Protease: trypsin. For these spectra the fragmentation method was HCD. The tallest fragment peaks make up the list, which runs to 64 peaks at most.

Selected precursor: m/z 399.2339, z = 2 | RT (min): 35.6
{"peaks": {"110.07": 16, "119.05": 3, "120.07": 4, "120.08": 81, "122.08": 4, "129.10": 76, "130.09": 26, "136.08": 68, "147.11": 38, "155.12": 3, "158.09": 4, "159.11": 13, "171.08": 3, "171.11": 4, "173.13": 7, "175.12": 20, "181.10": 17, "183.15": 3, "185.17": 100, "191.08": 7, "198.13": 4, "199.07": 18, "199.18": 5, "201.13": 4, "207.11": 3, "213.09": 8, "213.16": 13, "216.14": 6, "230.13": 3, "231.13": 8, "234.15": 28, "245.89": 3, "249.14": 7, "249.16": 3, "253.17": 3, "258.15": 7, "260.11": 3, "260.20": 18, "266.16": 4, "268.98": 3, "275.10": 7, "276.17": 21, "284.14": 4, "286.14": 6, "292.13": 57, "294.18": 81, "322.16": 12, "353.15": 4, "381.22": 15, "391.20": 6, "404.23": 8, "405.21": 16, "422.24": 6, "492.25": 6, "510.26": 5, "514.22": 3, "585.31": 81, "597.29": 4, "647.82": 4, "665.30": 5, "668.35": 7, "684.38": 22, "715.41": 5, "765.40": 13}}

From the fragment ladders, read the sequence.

A neutral mass of 796.453 Da follows from the precursor at m/z 399.2339 with charge 2+.

Starting from water plus a proton (19.018), the y series reads from the C-terminus:
y1 147.11: +128.09 = K
y2 294.18: +147.07 = F
y3 422.24: +128.06 = Q
y4 585.31: +163.07 = Y
y5 684.38: +99.07 = V
From the last y ion up to MH+: 113.08 = L/I

For the matched peptide, LVYQFK, the calculated mass is 796.448 Da. The masses do not tell L from I, so that choice is not read from the ladders.

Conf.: 99%
Fragment matches:
- 185.17: a2
- 120.08: immonium F
- 294.18: y2
- 585.31: y4
- 129.10: y1-H2O
- 136.08: immonium Y
- 292.13: int(YQ)
- 147.11: y1
- 130.09: y1-NH3
- 684.38: y5
- 276.17: y2-H2O
- 405.21: y3-NH3
- 213.16: b2
- 404.23: y3-H2O
- 391.20: int(VYQ)
- 422.24: y3